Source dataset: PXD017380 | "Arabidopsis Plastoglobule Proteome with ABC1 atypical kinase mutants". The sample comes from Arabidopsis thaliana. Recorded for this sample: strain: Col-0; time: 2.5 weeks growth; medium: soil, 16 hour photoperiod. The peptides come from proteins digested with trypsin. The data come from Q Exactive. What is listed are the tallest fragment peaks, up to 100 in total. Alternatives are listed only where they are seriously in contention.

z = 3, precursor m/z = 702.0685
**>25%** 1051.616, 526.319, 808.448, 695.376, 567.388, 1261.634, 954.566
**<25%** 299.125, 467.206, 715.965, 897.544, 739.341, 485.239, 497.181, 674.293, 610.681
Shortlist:
1. GGWDNLLAIIPGGSSVPLIPK - possible
Marked peaks:
485.239	int(PGGSSV)
567.388	y5
739.341	b7-NH3
897.544	y9
954.566	y10
1051.616	y11